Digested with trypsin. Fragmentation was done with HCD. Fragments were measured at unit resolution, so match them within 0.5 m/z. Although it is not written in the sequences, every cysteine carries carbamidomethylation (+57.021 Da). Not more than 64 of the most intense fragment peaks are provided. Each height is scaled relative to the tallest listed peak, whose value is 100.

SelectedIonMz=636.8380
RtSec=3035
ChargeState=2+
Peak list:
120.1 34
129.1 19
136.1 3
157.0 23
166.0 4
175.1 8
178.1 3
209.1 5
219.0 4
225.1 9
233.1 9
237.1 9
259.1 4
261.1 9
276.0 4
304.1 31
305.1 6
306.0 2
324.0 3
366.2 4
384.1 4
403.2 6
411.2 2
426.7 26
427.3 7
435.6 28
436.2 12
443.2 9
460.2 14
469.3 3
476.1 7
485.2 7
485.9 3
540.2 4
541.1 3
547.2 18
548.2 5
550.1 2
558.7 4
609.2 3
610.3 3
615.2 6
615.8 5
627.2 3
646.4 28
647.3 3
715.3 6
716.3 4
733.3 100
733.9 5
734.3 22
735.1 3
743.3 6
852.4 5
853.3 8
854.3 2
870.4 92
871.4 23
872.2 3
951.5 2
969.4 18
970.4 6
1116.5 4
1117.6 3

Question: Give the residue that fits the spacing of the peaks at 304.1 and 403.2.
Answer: The distance between the peaks is 99.1, which fits the residue mass of valine (V), 99.1.

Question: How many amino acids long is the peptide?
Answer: Length: 11 residues.

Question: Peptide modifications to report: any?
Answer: Yes, list carbamylation on the N-terminus.

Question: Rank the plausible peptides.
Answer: [Carbamyl]-IFVHSVSPSTR, probability 0.90

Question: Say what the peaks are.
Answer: 175.1 is y1 | 276.0 is y2 | 460.2 is y4 | 547.2 is y5 | 646.4 is y6 | 733.3 is y7 | 870.4 is y8 | 435.6 is y8^2 | 969.4 is y9 | 485.2 is y9^2 | 1116.5 is y10 | 157.0 is b1 | 304.1 is b2 | 403.2 is b3 | 540.2 is b4 | 627.2 is b5 | 259.1 is y2-NH3 | 443.2 is y4-NH3 | 715.3 is y7-H2O | 852.4 is y8-H2O | 853.3 is y8-NH3 | 426.7 is y8-H2O^2 | 951.5 is y9-H2O | 609.2 is b5-H2O | 129.1 is a1 | 120.1 is F immonium | 548.2 is y5 13C | 647.3 is y6 13C | 854.3 is y8-NH3 13C | 871.4 is y8 13C | 970.4 is y9 13C | 1117.6 is y10 13C